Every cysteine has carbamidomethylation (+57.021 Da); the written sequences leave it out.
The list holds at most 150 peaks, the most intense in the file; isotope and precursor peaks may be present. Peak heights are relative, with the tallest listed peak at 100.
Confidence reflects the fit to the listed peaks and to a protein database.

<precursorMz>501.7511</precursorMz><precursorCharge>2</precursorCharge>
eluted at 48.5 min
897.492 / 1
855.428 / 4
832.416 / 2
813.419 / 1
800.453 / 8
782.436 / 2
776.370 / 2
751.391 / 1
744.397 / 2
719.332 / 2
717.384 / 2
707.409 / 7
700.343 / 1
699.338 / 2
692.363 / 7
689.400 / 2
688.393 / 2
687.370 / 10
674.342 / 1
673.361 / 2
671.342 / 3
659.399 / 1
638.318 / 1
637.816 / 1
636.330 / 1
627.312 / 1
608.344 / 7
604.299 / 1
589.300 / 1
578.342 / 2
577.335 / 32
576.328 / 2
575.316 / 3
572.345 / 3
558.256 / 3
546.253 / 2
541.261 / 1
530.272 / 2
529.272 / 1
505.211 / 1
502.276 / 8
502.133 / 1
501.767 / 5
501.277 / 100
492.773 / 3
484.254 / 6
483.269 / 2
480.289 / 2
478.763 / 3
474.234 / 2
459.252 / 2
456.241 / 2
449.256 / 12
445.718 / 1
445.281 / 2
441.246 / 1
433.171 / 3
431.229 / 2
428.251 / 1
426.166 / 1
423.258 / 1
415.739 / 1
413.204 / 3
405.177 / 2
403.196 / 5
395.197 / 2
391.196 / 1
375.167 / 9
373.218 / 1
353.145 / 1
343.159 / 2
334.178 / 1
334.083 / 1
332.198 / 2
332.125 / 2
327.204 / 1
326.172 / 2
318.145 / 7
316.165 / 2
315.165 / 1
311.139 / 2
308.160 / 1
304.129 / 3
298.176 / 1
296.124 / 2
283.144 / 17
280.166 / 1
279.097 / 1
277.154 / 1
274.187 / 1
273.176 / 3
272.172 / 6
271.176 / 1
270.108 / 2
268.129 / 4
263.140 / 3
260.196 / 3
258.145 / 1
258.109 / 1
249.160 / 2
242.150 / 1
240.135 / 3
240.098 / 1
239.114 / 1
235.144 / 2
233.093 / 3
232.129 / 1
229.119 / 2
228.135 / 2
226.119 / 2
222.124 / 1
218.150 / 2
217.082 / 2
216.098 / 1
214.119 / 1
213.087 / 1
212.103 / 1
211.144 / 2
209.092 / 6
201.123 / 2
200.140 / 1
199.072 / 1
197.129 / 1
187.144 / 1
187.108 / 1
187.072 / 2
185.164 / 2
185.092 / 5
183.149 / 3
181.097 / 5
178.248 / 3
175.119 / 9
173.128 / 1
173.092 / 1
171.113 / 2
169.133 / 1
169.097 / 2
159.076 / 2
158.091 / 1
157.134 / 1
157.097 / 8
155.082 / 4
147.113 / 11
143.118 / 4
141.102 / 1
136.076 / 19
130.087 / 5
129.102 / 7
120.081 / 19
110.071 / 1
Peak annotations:
mz,ion
577.335,y(5)
120.081,immonium F
136.076,immonium Y
283.144,a(2)
147.113,y(1)
318.145,int(PGY)
129.102,y(1)-H2O
692.363,y(6)
130.087,y(1)-NH3
855.428,y(7)
260.196,y(2)
433.171,int(YDPG)
578.342,y(5) 13C
311.139,b(2)
480.289,y(4)
431.229,int(PGYI)
270.108,int(DPG)
423.258,y(3)
426.166,b(3)
232.129,y(4)-NH3++
505.211,b(4)-H2O
334.178,int(GYI)
Match: FYDPGYIK (confidence 0.99)
Precursor mass error: +1.8 ppm | Backbone bonds with an ion: 7 of 7 | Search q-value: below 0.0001 | Stretches of unproven order: none

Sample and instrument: The analysed material came from Moorella thermoacetica ATCC 39073. Proteins were proteolysed with trypsin. MS2 spectra: HCD, acquired on Orbitrap Fusion Lumos.